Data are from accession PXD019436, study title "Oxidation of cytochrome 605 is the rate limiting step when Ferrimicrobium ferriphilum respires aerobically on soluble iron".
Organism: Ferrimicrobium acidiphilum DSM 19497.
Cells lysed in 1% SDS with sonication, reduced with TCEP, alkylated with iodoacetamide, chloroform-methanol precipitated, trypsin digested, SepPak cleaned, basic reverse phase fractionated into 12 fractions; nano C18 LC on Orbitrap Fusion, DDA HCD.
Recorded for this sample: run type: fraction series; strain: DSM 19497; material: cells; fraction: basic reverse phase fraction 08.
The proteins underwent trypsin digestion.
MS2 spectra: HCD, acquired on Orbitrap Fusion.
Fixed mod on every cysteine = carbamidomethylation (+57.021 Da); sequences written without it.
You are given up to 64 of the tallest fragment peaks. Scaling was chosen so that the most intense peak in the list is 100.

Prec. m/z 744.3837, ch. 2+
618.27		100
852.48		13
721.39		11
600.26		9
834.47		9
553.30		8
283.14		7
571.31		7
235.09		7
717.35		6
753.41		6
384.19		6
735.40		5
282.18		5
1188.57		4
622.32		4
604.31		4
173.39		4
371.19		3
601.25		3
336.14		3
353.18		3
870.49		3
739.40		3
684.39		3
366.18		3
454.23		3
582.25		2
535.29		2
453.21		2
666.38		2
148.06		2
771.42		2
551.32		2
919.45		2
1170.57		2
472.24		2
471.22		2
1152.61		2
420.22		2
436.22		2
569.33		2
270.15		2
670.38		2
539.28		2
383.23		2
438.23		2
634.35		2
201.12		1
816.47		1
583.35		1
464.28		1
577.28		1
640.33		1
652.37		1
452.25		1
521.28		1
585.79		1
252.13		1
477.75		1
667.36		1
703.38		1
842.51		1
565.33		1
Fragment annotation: 148.06: y1+, 201.12: b2+, 235.09: y2+, 252.13: internal PTA-H2O, 270.15: internal PTA, 282.18: b3-H2O+, 283.14: internal PGQ, 336.14: y3+, 371.19: internal PTAT, 384.19: internal PGQT, 471.22: internal PGQTS, 472.24: internal PTATT, 551.32: b6-H2O+, 569.33: b6+, 571.31: internal PTATTV, 600.26: y6-H2O+, 601.25: y6-NH3+, 618.27: y6+, 652.37: b7-H2O+, 670.38: b7+, 717.35: y7+, 753.41: b8-H2O+, 771.42: b8+, 852.48: b9-H2O+, 870.49: b9+, 919.45: y9+, 1170.57: y12-H2O+, 1188.57: y12+
Call: LSVPTATTVPGQTSE (0.99)
Modifications: none
Chemical formula: C63H106N16O25
Calculated monoisotopic mass: 1486.7515 Da
Precursor mass error: +0.9 ppm
Cleavages seen: 9 of 14
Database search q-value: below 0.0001
Peptide ends: one end was not made by the enzyme